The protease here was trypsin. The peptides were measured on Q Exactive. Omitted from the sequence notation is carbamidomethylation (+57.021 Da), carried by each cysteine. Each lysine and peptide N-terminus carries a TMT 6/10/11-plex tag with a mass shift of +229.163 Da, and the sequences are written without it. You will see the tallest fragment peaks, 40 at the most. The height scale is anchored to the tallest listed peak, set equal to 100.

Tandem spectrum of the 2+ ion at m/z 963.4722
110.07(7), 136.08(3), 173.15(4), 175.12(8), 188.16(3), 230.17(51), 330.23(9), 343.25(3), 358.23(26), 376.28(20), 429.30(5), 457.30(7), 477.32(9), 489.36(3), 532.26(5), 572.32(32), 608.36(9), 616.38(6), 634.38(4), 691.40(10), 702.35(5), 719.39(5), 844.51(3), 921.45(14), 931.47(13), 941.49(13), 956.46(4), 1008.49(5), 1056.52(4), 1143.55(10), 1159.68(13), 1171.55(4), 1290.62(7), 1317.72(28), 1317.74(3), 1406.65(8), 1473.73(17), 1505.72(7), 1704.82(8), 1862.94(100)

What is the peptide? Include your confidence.
  QVDFSDSYM[Oxidation]MTK 0.98

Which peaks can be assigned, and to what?
- y1, 376.28
- y2, 477.32
- y3, 608.36
- b1, 358.23
- b2, 457.30
- b3, 572.32
- b4, 719.39
- b6, 921.45
- b7, 1008.49
- b8, 1171.55
- y6-CH4SO, 941.49
- y7-CH4SO, 1056.52
- y9-CH4SO, 1290.62
- a1, 330.23
- a2, 429.30
- a4, 691.40
- a8, 1143.55
- prec-CH4SO++, 931.47
- immonium Y, 136.08
- intact tag, 230.17

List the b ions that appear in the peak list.
b1, b2, b3, b4, b6, b7 and b8.

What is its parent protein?
Extracellular glutamine-binding protein (artQ, A0AAX2K353), residues 120 to 131; it is shared, with other genes numbering 10.

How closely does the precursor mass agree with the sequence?
The calculated m/z comes out at 963.4731, for an error of -0.9 ppm.

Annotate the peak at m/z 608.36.
mz=608.36; ion=y3; description=the last 3 residues (MTK), charge 1+